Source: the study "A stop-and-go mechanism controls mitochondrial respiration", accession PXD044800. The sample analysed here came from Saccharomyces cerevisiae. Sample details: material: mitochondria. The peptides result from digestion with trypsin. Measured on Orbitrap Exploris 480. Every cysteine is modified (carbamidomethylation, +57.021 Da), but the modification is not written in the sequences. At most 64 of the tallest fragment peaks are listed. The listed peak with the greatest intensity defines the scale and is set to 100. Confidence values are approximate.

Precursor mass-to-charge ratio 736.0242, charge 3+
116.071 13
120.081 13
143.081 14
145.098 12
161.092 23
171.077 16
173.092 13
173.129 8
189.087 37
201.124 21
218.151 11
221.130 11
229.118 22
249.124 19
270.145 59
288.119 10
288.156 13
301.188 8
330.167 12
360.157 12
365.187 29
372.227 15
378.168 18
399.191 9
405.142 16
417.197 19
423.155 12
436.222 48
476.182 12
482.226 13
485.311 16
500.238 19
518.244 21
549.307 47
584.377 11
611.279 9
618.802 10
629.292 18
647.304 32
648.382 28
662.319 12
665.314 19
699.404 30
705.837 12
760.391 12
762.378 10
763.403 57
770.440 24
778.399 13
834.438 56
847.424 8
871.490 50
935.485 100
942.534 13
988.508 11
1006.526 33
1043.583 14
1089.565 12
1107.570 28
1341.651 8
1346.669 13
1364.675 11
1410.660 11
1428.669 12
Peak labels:
218.15	y2 +AK
365.19	y3 +M(+15.99)
436.22	y4 +A
549.31	y5 +L
648.38	y6 +V
763.40	y7 +D
834.44	y8 +A
935.49	y9 +T
1006.53	y10 +A
1107.57	y11 +T
1341.65	y13 +SM(+15.99)
1428.67	y14 +S
189.09	b2 +ST
288.16	b3 +V
417.20	b4 +E
518.24	b5 +T
665.31	b6 +F
778.40	b7 +I
201.12	y2-NH3
301.19	y3-CH4SO
372.23	y4-CH4SO
485.31	y5-CH4SO
584.38	y6-CH4SO
699.40	y7-CH4SO
770.44	y8-CH4SO
871.49	y9-CH4SO
988.51	y10-H2O
1089.57	y11-H2O
618.80	y12-H2O^2
662.32	y13-H2O^2
1364.68	y14-CH4SO
1410.66	y14-H2O
705.84	y14-H2O^2
762.38	y15-H2O^2
171.08	b2-H2O
270.15	b3-H2O
399.19	b4-H2O
500.24	b5-H2O
647.30	b6-H2O
760.39	b7-H2O
847.42	b8-H2O
161.09	a2
145.10	internal TA-CO
173.09	internal TA
221.13	internal TF-CO
229.12	internal VE
249.12	internal TF
288.12	internal TAD
330.17	internal TVE
360.16	internal ETF-H2O
378.17	internal ETF
423.16	internal SSM(+15.99)T
120.08	imm. F
Assignment: STVETFISSM(+15.99)TATADVLAM(+15.99)AK (firm)
Modifications: oxidation on M10 and oxidation on M19 | Elemental formula: C93H156N22O35S2 | Explained intensity: 89% | Backbone bonds with an ion: 17 of 20 | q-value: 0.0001 | Order taken from the database: S1-T2, S9-M10, A20-K21